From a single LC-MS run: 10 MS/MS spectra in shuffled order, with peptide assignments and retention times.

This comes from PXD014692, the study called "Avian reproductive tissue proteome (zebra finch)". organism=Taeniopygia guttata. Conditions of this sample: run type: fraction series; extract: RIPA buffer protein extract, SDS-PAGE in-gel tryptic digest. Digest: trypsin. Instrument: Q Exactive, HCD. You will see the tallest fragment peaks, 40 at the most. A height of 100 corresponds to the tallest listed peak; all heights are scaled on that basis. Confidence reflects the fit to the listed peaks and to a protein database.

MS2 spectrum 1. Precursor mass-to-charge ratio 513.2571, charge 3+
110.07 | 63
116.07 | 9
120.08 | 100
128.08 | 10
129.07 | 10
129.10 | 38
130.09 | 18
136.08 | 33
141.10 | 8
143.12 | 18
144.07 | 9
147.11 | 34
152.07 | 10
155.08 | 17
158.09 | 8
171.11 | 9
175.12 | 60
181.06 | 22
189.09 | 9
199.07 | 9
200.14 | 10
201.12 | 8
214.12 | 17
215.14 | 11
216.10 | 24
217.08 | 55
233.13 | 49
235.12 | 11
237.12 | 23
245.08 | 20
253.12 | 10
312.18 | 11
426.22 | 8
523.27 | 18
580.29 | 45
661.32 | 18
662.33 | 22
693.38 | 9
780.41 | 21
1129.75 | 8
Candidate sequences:
1) DEGTLELSLGPGGHR (prob. 0.99)
Ions assigned: 110.07 imm. H; 158.09 y(1)-NH3; 175.12 y(1); 217.08 a(2); 245.08 b(2); 312.18 y(2); 426.22 y(4); 523.27 y(5); 580.29 y(6); 693.38 y(7); 780.41 y(8)
Recorded at 80.0 min

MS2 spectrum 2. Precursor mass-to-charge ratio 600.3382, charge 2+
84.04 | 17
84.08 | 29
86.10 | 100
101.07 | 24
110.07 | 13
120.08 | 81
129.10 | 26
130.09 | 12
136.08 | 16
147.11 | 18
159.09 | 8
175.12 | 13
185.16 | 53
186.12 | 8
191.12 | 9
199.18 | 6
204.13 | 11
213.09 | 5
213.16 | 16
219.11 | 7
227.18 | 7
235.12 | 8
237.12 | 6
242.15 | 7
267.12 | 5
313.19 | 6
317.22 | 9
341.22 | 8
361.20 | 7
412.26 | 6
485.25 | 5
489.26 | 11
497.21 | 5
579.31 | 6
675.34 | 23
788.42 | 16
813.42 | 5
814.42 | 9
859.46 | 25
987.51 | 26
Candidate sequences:
1) VIQALWQWR (prob. 0.99)
Ions assigned: 84.04 imm. Q-NH3; 86.10 imm. L/I; 101.07 imm. Q; 159.09 imm. W; 175.12 y(1); 185.16 a(2); 213.16 b(2); 242.15 internal-IQ; 313.19 internal-IQA; 341.22 b(3); 361.20 y(2); 412.26 b(4); 489.26 y(3); 675.34 y(4); 788.42 y(5); 859.46 y(6); 987.51 y(7)
Recorded at 152.3 min

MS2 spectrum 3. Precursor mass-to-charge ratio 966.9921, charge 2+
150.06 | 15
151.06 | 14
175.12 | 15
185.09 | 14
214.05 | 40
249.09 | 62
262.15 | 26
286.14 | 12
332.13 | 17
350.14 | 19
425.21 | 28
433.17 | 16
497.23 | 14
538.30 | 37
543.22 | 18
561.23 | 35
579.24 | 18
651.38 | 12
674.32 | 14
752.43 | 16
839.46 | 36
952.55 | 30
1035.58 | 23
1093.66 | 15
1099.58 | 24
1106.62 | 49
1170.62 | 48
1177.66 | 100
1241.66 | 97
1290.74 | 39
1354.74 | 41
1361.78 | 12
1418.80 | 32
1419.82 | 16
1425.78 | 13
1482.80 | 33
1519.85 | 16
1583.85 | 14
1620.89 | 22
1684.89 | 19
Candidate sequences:
1) TM[Oxidation]TTGAIAAM[Oxidation]LSTILYSR (prob. 0.99)
Ions assigned: 175.12 y(1); 185.09 b(2)-CH4SO; 249.09 b(2); 262.15 y(2); 286.14 b(3)-CH4SO; 332.13 b(3)-H2O; 350.14 b(3); 425.21 y(3); 433.17 b(4)-H2O; 538.30 y(4); 561.23 b(6)-H2O; 579.24 b(6); 651.38 y(5); 674.32 b(7)-H2O; 752.43 y(6); 839.46 y(7); 952.55 y(8); 1035.58 y(9)-CH4SO; 1099.58 y(9); 1106.62 y(10)-CH4SO; 1170.62 y(10); 1177.66 y(11)-CH4SO; 1241.66 y(11); 1290.74 y(12)-CH4SO; 1354.74 y(12); 1361.78 y(13)-CH4SO; 1418.80 y(14)-CH4SO; 1425.78 y(13); 1482.80 y(14); 1519.85 y(15)-CH4SO; 1583.85 y(15); 1620.89 y(16)-CH4SO; 1684.89 y(16)
Recorded at 187.3 min

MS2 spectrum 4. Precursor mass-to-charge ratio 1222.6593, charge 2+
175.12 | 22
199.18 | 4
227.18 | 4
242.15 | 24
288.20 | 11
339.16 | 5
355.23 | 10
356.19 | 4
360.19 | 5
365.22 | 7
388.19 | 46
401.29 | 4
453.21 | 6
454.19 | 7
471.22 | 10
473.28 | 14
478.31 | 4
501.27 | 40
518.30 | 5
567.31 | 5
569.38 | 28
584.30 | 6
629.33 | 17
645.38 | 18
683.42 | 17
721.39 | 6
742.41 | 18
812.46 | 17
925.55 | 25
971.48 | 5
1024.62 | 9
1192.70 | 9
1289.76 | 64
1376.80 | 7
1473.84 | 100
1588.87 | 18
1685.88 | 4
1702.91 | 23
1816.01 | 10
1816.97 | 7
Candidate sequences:
1) [Gln->pyro-Glu]-QYLLQLNDPSPPAVIENPALIR (prob. 0.99)
Ions assigned: 175.12 y(1); 199.18 internal-LL-CO; 227.18 internal-LL; 242.15 internal-LQ; 288.20 y(2); 355.23 internal-LLQ; 356.19 internal-QLN; 360.19 a(3); 365.22 internal-PPAV; 388.19 b(3); 401.29 y(3); 471.22 internal-QLND; 473.28 a(4); 501.27 b(4); 518.30 internal-YLLQ; 569.38 y(5); 629.33 b(5); 645.38 y(12)^2; 683.42 y(6); 742.41 b(6); 812.46 y(7); 925.55 y(8); 971.48 b(8); 1024.62 y(9); 1192.70 y(11); 1289.76 y(12); 1376.80 y(13); 1473.84 y(14); 1588.87 y(15); 1685.88 y(16)-NH3; 1702.91 y(16); 1816.01 y(17)
Recorded at 201.5 min

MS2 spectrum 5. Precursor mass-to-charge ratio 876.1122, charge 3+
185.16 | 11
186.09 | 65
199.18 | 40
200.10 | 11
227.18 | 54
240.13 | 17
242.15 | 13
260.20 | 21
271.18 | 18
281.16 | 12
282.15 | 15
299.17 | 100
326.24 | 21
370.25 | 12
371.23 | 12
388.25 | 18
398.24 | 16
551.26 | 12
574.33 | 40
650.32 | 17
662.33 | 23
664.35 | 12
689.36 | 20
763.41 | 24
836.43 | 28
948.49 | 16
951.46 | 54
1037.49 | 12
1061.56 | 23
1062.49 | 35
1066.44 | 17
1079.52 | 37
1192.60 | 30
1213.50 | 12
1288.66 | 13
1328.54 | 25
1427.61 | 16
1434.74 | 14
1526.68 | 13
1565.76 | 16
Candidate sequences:
1) NALVENVHAISSAQLQDFDWQLK (prob. 0.99)
Ions assigned: 186.09 b(2); 200.10 internal-AQ; 242.15 internal-QL; 260.20 y(2); 271.18 a(3); 281.16 b(3)-H2O; 282.15 b(3)-NH3; 299.17 b(3); 370.25 y(3)-H2O; 371.23 y(3)-NH3; 388.25 y(3); 398.24 b(4); 574.33 y(4); 689.36 y(5); 836.43 y(6); 948.49 b(9); 951.46 y(7); 1062.49 y(8)-NH3; 1079.52 y(8); 1192.60 y(9); 1288.66 b(13)-H2O; 1434.74 b(14); 1565.76 y(13)
Recorded at 183.3 min

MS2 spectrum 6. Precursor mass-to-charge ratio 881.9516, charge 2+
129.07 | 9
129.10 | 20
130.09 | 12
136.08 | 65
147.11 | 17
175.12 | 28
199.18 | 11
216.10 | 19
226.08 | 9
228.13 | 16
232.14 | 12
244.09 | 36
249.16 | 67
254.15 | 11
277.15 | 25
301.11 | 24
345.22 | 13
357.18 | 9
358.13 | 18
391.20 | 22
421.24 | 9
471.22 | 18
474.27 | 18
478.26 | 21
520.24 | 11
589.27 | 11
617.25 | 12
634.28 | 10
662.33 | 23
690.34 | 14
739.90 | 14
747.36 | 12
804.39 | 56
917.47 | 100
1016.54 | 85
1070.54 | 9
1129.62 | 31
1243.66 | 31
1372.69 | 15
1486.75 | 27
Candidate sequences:
1) YINENLVINTDELGR (prob. 0.99)
Ions assigned: 136.08 imm. Y; 175.12 y(1); 216.10 internal-NT; 226.08 internal-NE-H2O; 228.13 internal-IN; 232.14 y(2); 244.09 internal-NE; 249.16 a(2); 277.15 b(2); 345.22 y(3); 357.18 internal-INE; 358.13 internal-NEN; 391.20 b(3); 471.22 internal-INEN; 474.27 y(4); 520.24 b(4); 617.25 b(5)-NH3; 634.28 b(5); 690.34 y(6); 747.36 b(6); 804.39 y(7); 917.47 y(8); 1016.54 y(9); 1129.62 y(10); 1243.66 y(11); 1372.69 y(12); 1486.75 y(13)
Recorded at 135.1 min

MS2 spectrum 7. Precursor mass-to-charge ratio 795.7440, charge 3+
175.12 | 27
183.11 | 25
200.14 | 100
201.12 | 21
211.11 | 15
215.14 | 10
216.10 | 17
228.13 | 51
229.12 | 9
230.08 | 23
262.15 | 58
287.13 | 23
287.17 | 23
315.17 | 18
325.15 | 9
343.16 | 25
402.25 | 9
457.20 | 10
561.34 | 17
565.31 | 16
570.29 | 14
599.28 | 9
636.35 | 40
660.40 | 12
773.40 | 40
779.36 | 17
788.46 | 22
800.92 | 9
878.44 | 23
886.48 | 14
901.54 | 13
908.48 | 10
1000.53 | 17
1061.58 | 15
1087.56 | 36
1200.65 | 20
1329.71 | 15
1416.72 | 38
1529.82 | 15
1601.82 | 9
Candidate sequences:
1) NLDNLSQALSELSNLHAYNLR (prob. 0.99)
Ions assigned: 175.12 y(1); 183.11 internal-LS-H2O; 200.14 a(2); 201.12 internal-LS; 211.11 b(2)-NH3; 216.10 internal-SQ; 228.13 b(2); 229.12 internal-LD; 230.08 internal-DN; 287.13 internal-SQA; 315.17 a(3); 325.15 b(3)-H2O; 343.16 b(3); 402.25 y(3); 457.20 b(4); 565.31 y(4); 570.29 b(5); 636.35 y(5); 773.40 y(6); 800.92 y(14)^2; 886.48 y(7); 908.48 y(16)^2; 1000.53 y(8); 1087.56 y(9); 1200.65 y(10); 1416.72 y(12); 1529.82 y(13)
Recorded at 204.9 min

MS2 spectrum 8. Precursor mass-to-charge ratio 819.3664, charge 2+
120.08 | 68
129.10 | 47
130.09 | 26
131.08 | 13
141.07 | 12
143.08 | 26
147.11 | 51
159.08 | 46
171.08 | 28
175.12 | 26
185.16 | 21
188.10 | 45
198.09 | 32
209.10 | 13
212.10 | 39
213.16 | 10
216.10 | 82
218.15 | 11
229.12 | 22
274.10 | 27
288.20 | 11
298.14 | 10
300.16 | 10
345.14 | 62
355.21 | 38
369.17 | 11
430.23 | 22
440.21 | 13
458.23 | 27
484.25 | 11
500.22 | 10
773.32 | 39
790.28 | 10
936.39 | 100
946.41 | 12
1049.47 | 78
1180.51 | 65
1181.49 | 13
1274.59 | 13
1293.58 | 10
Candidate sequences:
1) ASADLMLYC[Carbamidomethyl]EEHAK (prob. 0.99)
Ions assigned: 129.10 y(1)-H2O; 130.09 y(1)-NH3; 131.08 a(2); 141.07 b(2)-H2O; 147.11 y(1); 159.08 b(2); 209.10 internal-HA; 212.10 b(3)-H2O; 218.15 y(2); 229.12 internal-DL; 274.10 internal-SAD; 300.16 internal-ADL; 345.14 b(4); 355.21 y(3); 430.23 a(5); 440.21 b(5)-H2O; 458.23 b(5); 484.25 y(4); 773.32 y(6); 936.39 y(7); 1049.47 y(8); 1180.51 y(9); 1293.58 y(10)
Recorded at 64.6 min

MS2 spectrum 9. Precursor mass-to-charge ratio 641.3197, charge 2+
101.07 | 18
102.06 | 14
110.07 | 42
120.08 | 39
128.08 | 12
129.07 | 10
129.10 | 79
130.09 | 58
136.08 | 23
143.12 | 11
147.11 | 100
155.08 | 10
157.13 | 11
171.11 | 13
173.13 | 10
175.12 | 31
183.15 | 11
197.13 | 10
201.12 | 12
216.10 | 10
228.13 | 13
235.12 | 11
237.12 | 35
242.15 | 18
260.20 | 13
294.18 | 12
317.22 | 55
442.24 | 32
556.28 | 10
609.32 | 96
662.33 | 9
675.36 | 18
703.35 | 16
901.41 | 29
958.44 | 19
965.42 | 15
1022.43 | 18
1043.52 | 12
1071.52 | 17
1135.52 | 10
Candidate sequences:
1) RIGDNFM[Oxidation]DGLK (prob. 0.99)
Ions assigned: 120.08 imm. F; 129.10 y(1)-H2O; 130.09 y(1)-NH3; 147.11 y(1); 260.20 y(2); 317.22 y(3); 442.24 b(4); 556.28 b(5); 609.32 p-CH4SO^2; 675.36 a(6); 703.35 b(6); 901.41 b(8)-CH4SO; 958.44 b(9)-CH4SO; 965.42 b(8); 1022.43 b(9); 1071.52 b(10)-CH4SO; 1135.52 b(10)
Recorded at 82.6 min

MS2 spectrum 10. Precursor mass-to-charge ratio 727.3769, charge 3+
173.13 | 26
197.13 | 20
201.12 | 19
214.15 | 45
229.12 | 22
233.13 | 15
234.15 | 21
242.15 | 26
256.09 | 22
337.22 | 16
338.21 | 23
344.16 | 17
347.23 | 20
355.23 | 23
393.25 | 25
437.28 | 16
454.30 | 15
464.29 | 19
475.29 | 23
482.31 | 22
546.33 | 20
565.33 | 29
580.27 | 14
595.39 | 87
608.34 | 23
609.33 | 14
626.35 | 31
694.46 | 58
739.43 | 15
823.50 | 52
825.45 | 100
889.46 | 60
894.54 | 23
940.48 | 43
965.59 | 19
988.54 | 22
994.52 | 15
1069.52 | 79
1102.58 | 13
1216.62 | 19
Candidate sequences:
1) QILVGDIGDTVEDPYTAFVK (prob. 0.99)
Ions assigned: 173.13 internal-TV-CO; 197.13 y(3)^2; 201.12 internal-TV; 214.15 a(2); 229.12 internal-DI; 242.15 b(2); 337.22 b(3)-H2O; 338.21 b(3)-NH3; 355.23 b(3); 393.25 y(3); 437.28 b(4)-NH3; 454.30 b(4); 464.29 y(4); 565.33 y(5); 580.27 internal-PYTAF; 608.34 b(6)-H2O; 609.33 b(6)-NH3; 626.35 b(6); 739.43 b(7); 825.45 y(7); 940.48 y(8); 994.52 b(10)-H2O; 1069.52 y(9)
Recorded at 184.7 min